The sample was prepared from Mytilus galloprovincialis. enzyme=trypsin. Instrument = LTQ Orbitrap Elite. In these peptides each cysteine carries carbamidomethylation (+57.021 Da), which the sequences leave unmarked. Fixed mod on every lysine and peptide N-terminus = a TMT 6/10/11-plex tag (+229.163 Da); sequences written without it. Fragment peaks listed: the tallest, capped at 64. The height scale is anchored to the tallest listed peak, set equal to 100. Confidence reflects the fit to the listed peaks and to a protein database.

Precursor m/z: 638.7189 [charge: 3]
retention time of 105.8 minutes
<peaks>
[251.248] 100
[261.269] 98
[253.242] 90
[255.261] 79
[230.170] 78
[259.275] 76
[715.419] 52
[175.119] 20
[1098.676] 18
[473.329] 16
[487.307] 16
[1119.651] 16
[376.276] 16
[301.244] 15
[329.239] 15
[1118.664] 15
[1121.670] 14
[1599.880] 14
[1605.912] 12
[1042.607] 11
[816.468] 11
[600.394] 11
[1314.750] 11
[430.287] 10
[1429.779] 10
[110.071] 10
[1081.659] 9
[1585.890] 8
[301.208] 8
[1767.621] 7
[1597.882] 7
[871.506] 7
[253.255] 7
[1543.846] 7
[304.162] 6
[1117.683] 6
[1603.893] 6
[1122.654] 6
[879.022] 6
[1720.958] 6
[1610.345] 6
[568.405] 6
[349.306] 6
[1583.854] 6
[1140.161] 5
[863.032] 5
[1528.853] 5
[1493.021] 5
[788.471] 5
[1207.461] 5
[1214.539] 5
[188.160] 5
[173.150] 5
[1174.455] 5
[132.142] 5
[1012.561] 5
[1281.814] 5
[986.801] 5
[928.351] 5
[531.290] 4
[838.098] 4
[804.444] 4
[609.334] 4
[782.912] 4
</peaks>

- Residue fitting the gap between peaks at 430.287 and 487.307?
  Difference 57.020, in line with glycine (G) (residue mass 57.021).

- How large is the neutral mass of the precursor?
  Mass (neutral) 1913.135 Da, computed as (m/z − 1.00728) × 3.

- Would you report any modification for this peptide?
  None to report.

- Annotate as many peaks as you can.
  [(230.170, "whole tag"), (715.419, "b5"), (175.119, "y1"), (1098.676, "y7"), (487.307, "b3"), (301.244, "a1"), (329.239, "b1"), (816.468, "b6"), (600.394, "b4"), (1314.750, "y9"), (430.287, "b2"), (1081.659, "y7-NH3"), (304.162, "y2"), (568.405, "internal PIK"), (788.471, "a6"), (531.290, "y4")]

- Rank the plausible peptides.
  VTGLDTPIKVQER
How sure: 99%
Next best: -

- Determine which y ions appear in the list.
  y1, y2, y4, y7 and y9.

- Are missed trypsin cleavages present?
  Missed after K9; count 1.